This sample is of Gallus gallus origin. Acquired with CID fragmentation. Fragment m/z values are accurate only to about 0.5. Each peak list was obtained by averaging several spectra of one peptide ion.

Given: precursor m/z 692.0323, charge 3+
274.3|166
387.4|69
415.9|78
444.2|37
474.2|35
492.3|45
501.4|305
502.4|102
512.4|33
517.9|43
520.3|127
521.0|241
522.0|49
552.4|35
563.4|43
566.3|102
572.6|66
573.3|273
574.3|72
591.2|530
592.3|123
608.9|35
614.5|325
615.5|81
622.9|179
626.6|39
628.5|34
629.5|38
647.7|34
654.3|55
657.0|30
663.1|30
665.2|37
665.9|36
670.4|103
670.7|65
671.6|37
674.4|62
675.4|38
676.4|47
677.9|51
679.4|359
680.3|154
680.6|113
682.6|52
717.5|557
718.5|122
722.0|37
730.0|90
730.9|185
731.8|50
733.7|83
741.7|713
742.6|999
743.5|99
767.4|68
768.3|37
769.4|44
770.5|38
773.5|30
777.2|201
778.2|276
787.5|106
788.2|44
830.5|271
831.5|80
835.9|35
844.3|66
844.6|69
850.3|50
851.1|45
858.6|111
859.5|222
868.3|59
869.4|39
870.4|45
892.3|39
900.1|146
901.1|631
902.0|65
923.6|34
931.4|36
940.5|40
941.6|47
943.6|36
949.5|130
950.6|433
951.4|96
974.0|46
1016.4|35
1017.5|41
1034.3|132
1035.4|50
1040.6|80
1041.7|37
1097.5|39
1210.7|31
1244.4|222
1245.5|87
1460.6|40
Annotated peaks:
  274.3 y2
  387.4 y3
  501.4 y4
  502.4 y4 iso1
  517.9 b10++
  520.3 b5
  521.0 y9++
  566.3 b11++
  573.3 b6-H2O
  574.3 b6-H2O iso1
  591.2 b6
  592.3 b6 iso1
  614.5 y5
  615.5 y5 iso1
  622.9 b12++
  629.5 y11++
  670.4 b7-H2O or b13-H2O++
  679.4 b13++
  717.5 y6
  718.5 y6 iso1
  730.9 b14++
  742.6 y13++
  778.2 y14++
  787.5 b15++
  830.5 y7
  831.5 y7 iso1
  844.6 b16++
  859.5 y15++
  901.1 b17++
  931.4 b9
  943.6 y8
  950.6 b18++
  1034.3 b10
  1035.4 b10 iso1
  1040.6 y9
  1041.7 y9 iso1
  1244.4 b12
  1245.5 b12 iso1
  1460.6 b14
Call: VGSIYAPENCPILCINLVR, probability 0.99
Theoretical neutral mass: 2073.0751 Da; Matched intensity: 66%